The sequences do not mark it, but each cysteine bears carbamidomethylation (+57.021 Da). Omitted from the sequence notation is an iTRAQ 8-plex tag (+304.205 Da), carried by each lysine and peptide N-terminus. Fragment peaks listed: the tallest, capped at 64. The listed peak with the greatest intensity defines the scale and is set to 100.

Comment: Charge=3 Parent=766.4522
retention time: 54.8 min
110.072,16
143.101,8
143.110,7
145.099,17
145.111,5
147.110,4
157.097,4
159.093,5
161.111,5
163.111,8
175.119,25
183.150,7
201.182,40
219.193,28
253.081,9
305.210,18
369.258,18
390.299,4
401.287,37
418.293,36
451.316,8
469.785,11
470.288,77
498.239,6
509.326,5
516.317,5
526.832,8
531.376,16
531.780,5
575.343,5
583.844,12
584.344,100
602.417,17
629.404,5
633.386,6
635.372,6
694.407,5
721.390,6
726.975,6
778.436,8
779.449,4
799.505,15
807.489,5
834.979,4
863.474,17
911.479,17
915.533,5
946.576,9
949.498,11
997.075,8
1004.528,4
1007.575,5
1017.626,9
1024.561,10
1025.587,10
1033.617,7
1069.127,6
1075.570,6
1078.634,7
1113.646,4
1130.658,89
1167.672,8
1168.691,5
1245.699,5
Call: KSDIDPSFGLIDLLR, probability 99%
Modified residues: only the fixed ones
Elemental formula: C90[13C]14H173N25[15N]2O30
Matched intensity: 49%
From protein: carnitine O-palmitoyltransferase (C7M84_008677, A0A423T8Y2)
Neutral mass: 2296.335 Da
Specificity: one end was not made by the enzyme
Residues the ladder does not order: S2-D3
Labelled peaks:
* 175.119 = y1
* 369.258 = b1^2
* 401.287 = y3
* 470.288 = b3^2
* 516.317 = y4
* 526.832 = b4^2
* 575.343 = b5-H2O^2
* 584.344 = b5^2
* 629.404 = y5
* 778.436 = b9^2
* 799.505 = y7
* 834.979 = b10^2
* 946.576 = y8
* 997.075 = b13-NH3^2
* 1033.617 = y9
* 1113.646 = y10-NH3
* 1130.658 = y10
* 1167.672 = b5
* 1245.699 = y11

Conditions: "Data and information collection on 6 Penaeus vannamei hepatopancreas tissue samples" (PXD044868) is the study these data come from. Organism(s): Penaeus vannamei. The protein sample was treated with trypsin for digestion. The peptides were measured on Q Exactive HF.